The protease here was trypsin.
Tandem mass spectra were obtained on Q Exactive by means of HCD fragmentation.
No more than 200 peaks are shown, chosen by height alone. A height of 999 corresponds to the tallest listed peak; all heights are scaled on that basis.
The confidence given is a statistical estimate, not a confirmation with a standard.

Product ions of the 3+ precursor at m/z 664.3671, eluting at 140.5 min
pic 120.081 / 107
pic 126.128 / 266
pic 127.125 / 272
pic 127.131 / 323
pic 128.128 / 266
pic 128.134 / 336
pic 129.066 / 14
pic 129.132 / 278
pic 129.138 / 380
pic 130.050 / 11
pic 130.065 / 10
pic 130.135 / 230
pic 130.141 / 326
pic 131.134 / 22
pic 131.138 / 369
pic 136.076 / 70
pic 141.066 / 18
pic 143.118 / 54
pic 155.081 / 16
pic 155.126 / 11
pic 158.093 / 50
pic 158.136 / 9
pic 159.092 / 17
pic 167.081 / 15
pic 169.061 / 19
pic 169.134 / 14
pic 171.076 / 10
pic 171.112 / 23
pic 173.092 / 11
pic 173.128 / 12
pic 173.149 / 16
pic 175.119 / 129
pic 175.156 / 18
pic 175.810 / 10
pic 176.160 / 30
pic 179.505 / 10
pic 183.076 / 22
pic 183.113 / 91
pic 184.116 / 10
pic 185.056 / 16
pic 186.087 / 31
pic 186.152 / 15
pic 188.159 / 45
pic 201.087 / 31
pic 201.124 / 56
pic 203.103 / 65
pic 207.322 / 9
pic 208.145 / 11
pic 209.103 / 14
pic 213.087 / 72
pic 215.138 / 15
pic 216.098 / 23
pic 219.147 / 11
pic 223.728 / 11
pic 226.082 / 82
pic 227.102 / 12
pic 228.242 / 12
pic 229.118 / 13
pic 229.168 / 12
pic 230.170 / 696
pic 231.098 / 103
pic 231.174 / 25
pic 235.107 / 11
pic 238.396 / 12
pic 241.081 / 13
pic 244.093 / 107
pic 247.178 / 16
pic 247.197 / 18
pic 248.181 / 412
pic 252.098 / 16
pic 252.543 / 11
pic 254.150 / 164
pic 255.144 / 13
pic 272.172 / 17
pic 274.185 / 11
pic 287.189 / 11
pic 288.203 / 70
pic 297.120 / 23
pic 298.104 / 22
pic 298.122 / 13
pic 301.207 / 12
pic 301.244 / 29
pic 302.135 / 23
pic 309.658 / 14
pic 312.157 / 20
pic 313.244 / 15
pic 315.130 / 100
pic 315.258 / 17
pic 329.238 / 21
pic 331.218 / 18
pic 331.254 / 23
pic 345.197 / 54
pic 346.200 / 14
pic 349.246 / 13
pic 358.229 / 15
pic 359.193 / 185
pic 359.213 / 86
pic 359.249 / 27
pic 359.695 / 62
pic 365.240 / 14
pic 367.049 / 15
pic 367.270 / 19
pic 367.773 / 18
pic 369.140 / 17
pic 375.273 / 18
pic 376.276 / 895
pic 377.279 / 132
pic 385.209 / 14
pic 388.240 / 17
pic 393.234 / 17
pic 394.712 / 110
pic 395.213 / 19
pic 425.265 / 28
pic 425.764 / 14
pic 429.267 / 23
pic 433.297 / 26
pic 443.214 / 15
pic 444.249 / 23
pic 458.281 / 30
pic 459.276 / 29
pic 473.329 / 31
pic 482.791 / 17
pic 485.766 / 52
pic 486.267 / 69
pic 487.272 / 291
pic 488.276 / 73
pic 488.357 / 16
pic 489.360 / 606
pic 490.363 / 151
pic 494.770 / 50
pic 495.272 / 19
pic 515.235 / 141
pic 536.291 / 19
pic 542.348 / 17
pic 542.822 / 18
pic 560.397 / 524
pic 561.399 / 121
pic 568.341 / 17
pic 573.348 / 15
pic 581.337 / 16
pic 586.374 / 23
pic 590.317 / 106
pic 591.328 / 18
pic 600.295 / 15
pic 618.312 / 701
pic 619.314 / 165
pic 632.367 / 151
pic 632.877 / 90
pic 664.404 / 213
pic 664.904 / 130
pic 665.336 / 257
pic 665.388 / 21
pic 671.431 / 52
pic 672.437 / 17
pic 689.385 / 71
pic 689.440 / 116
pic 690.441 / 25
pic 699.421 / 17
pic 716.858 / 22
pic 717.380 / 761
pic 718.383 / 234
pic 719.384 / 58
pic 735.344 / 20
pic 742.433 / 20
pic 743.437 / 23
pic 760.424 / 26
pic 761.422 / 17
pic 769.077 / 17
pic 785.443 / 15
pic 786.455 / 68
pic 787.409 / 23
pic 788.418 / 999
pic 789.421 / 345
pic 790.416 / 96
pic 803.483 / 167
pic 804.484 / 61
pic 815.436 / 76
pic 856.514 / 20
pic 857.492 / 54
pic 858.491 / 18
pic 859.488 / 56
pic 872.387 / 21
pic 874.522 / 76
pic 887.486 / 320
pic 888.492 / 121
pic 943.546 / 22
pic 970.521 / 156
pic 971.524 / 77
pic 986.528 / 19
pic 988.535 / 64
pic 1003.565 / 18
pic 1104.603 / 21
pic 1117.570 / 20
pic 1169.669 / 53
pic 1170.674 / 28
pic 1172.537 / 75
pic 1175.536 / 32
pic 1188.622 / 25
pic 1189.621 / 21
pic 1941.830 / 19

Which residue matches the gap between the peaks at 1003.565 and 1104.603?
The residue mass of threonine (T) is 101.048, which matches the gap of 101.038.

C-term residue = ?
Lysine (K).

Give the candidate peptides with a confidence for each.
(+229.16)-EQMVAVTEANEALK(+229.16)
ID confidence: 99%

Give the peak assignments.
| m/z | ion |
|---|---|
| 126.128 | reporter ion |
| 127.125 | reporter ion |
| 127.131 | reporter ion |
| 128.128 | reporter ion |
| 128.134 | reporter ion |
| 129.132 | reporter ion |
| 129.138 | reporter ion |
| 130.135 | reporter ion |
| 130.141 | reporter ion |
| 131.134 | reporter ion |
| 131.138 | reporter ion |
| 143.118 | VA-CO internal |
| 158.093 | AN-CO internal |
| 171.112 | VA internal |
| 173.092 | EA-CO internal |
| 173.128 | VT-CO internal |
| 183.076 | EA-H2O internal |
| 183.113 | VT-H2O internal |
| 184.116 | VT-H2O internal isotope |
| 186.087 | AN internal |
| 201.087 | EA internal |
| 201.124 | VT internal |
| 203.103 | TE-CO internal |
| 213.087 | TE-H2O internal |
| 216.098 | NE-CO internal |
| 226.082 | NE-H2O internal |
| 230.170 | cleaved tag |
| 231.098 | TE internal |
| 231.174 | cleaved tag isotope |
| 244.093 | NE internal |
| 297.120 | EAN-H2O internal |
| 302.135 | TEA internal |
| 315.130 | EAN internal |
| 331.218 | a1 |
| 359.213 | b1 |
| 359.249 | y1-NH3 |
| 376.276 | y1 |
| 377.279 | y1 isotope |
| 459.276 | a2 |
| 487.272 | b2 |
| 488.276 | b2 isotope |
| 489.360 | y2 |
| 490.363 | y2 isotope |
| 560.397 | y3 |
| 561.399 | y3 isotope |
| 590.317 | a3 |
| 600.295 | b3-H2O |
| 618.312 | b3 |
| 619.314 | b3 isotope |
| 671.431 | y4-H2O |
| 672.437 | y4-H2O isotope |
| 689.385 | a4 |
| 689.440 | y4 |
| 690.441 | y4 isotope |
| 717.380 | b4 |
| 718.383 | b4 isotope |
| 719.384 | b4 2nd isotope |
| 760.424 | a5 |
| 761.422 | a5 isotope |
| 786.455 | y5-NH3 |
| 788.418 | b5 |
| 789.421 | b5 isotope |
| 803.483 | y5 |
| 804.484 | y5 isotope |
| 856.514 | y6-H2O |
| 857.492 | y6-NH3 |
| 858.491 | y6-NH3 isotope |
| 859.488 | a6 |
| 874.522 | y6 |
| 887.486 | b6 |
| 888.492 | b6 isotope |
| 970.521 | b7-H2O |
| 971.524 | b7-H2O isotope |
| 986.528 | y7-NH3 |
| 988.535 | b7 |
| 1003.565 | y7 |
| 1104.603 | y8 |
| 1117.570 | b8 |
| 1188.622 | b9 |
| 1189.621 | b9 isotope |

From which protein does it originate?
Golgin subfamily A member 3 (GOLGA3, Q08378), residues 944 to 957.

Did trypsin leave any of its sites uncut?
No site was missed.

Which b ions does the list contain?
b1, b2, b3, b4, b5, b6, b7, b8 and b9.